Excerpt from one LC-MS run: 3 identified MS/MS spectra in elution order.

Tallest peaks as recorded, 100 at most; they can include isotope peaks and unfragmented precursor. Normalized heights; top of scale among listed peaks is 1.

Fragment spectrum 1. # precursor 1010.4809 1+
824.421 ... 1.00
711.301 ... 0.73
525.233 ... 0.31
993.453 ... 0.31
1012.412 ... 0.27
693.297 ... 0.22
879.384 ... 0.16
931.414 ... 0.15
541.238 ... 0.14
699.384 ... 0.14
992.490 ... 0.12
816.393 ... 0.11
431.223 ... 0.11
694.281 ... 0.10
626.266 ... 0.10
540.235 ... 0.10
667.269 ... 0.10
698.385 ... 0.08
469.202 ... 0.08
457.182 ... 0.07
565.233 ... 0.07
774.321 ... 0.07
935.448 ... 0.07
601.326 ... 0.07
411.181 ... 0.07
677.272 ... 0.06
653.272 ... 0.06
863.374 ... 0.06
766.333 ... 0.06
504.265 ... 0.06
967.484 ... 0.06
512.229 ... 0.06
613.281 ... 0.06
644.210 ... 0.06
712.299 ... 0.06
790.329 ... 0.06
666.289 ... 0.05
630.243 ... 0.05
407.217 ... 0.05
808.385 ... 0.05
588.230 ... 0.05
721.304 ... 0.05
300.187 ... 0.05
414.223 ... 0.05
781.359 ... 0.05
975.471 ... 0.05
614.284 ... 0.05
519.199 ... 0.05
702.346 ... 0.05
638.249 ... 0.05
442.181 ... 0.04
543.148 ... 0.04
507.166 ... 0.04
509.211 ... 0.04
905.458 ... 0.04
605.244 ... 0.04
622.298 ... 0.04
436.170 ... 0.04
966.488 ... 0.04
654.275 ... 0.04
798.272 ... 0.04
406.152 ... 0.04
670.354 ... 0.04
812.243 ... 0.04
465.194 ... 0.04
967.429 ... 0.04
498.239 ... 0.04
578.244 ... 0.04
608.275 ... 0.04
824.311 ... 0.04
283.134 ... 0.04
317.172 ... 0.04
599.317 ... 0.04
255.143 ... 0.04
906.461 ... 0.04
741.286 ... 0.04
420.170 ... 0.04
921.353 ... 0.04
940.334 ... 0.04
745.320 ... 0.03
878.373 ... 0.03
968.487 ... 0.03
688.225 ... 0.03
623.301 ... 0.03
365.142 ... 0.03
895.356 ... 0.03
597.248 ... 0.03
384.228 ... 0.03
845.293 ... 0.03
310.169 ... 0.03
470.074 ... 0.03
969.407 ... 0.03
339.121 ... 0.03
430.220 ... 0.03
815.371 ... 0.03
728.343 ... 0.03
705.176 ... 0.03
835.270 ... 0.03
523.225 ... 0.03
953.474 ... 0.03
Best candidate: GEPGQAGNPAL
Posterior probability: 0.99
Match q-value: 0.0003 | Stretches of unproven order: P3-G4
Labelled peaks:
283.134 → internal PGQ
300.187 → y3
414.223 → y4
469.202 → b5
523.225 → b6-NH3
525.233 → internal PGQAGN
540.235 → b6
597.248 → b7
670.354 → y7
693.297 → b8-H2O
694.281 → b8-NH3
711.301 → b8
712.299 → b8 isotope
790.329 → b9-H2O
808.385 → b9
824.421 → y9
879.384 → b10
935.448 → y10-H2O
953.474 → y10
992.490 → parent-H2O
993.453 → parent-NH3

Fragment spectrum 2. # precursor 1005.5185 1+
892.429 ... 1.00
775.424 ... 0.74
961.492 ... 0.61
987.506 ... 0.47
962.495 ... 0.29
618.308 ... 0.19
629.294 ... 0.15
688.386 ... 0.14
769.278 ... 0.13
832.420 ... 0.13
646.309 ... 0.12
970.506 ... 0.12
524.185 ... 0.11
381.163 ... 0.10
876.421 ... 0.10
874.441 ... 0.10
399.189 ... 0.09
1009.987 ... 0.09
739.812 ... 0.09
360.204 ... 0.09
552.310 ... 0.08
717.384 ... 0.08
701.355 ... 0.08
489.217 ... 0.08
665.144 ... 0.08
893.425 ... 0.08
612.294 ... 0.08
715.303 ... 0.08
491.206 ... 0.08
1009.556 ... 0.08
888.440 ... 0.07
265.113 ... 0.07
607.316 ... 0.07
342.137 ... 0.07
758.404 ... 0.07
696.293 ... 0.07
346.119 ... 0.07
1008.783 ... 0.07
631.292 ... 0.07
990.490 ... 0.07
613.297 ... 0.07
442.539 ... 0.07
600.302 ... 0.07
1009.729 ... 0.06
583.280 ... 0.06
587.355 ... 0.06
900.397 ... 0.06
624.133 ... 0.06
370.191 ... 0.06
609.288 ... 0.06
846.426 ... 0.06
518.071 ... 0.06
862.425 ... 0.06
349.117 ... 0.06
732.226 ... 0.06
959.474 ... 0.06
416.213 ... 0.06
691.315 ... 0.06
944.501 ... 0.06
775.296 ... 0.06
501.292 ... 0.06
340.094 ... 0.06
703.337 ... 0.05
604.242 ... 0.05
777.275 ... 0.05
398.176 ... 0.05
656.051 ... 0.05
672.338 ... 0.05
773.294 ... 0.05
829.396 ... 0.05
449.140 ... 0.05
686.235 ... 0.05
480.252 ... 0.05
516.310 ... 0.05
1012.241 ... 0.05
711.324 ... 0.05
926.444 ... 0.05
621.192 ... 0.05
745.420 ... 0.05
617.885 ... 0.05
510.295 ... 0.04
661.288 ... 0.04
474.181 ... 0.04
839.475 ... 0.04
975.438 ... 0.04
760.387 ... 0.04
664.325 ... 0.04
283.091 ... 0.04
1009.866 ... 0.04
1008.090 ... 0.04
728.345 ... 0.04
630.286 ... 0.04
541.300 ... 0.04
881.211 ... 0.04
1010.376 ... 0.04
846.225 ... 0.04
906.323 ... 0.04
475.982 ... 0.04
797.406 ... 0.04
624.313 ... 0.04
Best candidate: TESTARVEL
Posterior probability: 0.99
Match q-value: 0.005 | Stretches of unproven order: T1-E2, V7-E8
Labelled peaks:
360.204 → y3
516.310 → y4
587.355 → y5
618.308 → a6
629.294 → b6-NH3
646.309 → b6
688.386 → y6
728.345 → b7-NH3
758.404 → y7-NH3
775.424 → y7
846.426 → a8
874.441 → b8
987.506 → parent-H2O

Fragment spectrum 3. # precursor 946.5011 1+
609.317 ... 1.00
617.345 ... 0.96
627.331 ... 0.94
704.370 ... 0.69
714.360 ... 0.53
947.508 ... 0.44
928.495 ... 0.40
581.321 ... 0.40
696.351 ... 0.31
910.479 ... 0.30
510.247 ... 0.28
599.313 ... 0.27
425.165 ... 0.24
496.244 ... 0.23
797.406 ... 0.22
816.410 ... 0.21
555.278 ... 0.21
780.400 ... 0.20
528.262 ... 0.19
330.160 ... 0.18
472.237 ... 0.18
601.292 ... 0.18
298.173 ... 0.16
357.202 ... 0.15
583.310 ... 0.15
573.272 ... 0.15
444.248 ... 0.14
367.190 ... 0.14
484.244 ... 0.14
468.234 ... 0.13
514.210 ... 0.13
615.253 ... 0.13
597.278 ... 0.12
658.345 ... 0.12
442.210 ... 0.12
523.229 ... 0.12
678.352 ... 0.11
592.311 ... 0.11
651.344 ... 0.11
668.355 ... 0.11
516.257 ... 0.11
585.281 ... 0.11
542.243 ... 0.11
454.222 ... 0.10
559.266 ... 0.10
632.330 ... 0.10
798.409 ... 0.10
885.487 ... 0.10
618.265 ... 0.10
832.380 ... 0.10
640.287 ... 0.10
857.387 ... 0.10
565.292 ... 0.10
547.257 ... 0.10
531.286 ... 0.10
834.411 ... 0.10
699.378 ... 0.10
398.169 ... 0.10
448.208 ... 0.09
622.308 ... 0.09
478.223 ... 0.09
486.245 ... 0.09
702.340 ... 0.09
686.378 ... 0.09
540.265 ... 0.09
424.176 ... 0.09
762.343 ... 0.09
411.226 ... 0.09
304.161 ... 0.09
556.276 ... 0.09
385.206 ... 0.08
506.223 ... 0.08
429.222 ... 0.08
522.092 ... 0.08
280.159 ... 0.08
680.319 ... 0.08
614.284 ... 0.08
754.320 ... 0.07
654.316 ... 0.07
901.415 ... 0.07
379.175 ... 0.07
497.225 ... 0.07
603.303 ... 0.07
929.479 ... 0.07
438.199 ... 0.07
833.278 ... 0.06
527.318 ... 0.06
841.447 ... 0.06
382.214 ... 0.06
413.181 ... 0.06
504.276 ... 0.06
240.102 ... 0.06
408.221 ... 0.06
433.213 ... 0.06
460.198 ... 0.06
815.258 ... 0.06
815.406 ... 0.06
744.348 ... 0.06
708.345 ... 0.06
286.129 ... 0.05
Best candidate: LESPTVSTL
Posterior probability: 0.99
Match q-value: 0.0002 | Stretches of unproven order: L1-E2, P4-T5
Labelled peaks:
280.159 → internal PTV-H2O
298.173 → internal PTV
330.160 → b3
385.206 → internal SPTV
486.245 → internal PTVST
510.247 → b5-H2O
528.262 → b5
609.317 → b6-H2O
617.345 → y6
627.331 → b6
696.351 → b7-H2O
704.370 → y7
714.360 → b7
815.406 → b8
928.495 → parent-H2O
929.479 → parent-NH3

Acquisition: Sample from Homo sapiens. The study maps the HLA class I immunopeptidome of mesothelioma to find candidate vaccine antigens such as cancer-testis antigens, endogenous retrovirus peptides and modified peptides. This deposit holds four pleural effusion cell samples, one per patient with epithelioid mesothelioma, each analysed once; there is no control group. Pleural effusion cells lysed; HLA class I complexes immunoprecipitated with W6/32 on Protein A resin, eluted with 10% acetic acid, filtered through a 5 kDa cutoff; Evosep One Whisper 20 SPD, timsTOF Pro 2 DDA with iRT peptides. Recorded for this sample: material: pleural effusion cells; clinical group: epithelioid malignant pleural mesothelioma; extract: HLA class I peptides (W6/32 immunoprecipitation). The peptides under study were measured in the absence of a protease digestion step. Data were collected on Bruker Daltonics timsTOF series.